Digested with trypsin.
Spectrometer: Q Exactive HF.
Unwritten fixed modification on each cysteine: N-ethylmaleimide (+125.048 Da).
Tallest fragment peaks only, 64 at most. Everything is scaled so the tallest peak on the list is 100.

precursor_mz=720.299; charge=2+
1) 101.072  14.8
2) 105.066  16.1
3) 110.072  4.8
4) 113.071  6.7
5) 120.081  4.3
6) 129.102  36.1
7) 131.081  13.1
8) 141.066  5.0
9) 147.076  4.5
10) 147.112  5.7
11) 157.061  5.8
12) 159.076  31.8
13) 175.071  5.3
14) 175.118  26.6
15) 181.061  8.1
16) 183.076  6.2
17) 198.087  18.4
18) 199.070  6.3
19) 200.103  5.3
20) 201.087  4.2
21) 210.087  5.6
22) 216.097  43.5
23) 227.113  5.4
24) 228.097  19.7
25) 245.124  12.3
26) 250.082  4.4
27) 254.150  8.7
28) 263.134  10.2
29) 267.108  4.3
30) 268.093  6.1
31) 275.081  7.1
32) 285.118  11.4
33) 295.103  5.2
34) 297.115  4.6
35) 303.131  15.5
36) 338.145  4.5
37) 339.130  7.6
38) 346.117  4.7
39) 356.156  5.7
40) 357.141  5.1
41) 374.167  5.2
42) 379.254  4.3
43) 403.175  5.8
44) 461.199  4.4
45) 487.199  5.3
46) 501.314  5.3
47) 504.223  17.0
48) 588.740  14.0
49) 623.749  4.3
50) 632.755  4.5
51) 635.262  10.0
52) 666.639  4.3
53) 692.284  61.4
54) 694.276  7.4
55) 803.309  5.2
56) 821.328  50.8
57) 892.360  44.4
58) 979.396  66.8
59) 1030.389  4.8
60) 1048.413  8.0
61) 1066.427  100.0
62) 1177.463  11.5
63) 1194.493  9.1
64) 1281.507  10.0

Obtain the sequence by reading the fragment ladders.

The precursor's neutral mass is 1438.583 Da, given m/z 720.299 and charge 2+.

We read the y series from the C-terminus, starting from water plus a proton (19.018):
y1 175.118: +156.100 = R
y2 403.175: +228.057 = C(+125.05)
y3 504.223: +101.048 = T
y4 635.262: +131.039 = M
y5 692.284: +57.022 = G
y6 821.328: +129.044 = E
y7 892.360: +71.032 = A
y8 979.396: +87.036 = S
y9 1066.427: +87.031 = S
y10 1194.493: +128.066 = Q
y11 1281.507: +87.014 = S
How far from the last y ion to MH+? 158.08 = a gap (could be A + S, or G + T, in either order)

In the b series, reading runs from the N-terminus and begins at a proton (1.007):
b2 159.076: +158.069 = a gap (could be A + S, or G + T, in either order)
b4 374.167: +215.091 = a gap (could be N + T, or Q + S, in either order)
b5 461.199: +87.032 = S

Sequence with mass gaps: <158.069>SQSSAEGMTCR.

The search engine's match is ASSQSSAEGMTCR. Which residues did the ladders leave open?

AS weighs 158.069, for the gap of 158.069.
Whole peptide: calculated 1438.582 Da, measured 1438.583.

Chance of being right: 0.99
Peak identities: y1 at 175.118, y2 at 403.175, y3 at 504.223, y4 at 635.262, y5 at 692.284, y6 at 821.328, y7 at 892.360, y8 at 979.396, y9 at 1066.427, y10 at 1194.493, y11 at 1281.507, b2 at 159.076, b4 at 374.167, b5 at 461.199, y3-17 at 487.199, y6-18 at 803.309, y9-18 at 1048.413, y10-17 at 1177.463, y10-18^2+ at 588.740, y11-17^2+ at 632.755, b2-18 at 141.066, b3-18 at 228.097, b4-18 at 356.156, b4-17 at 357.141, a2 at 131.081, SS-28 internal at 147.076, SS-18 internal at 157.061, SS internal at 175.071, AE-18 internal at 183.076, SQ-18 internal at 198.087, AE internal at 201.087, SQ internal at 216.097, SSQ-18 internal at 285.118, SSQ internal at 303.131, imm. Q at 101.072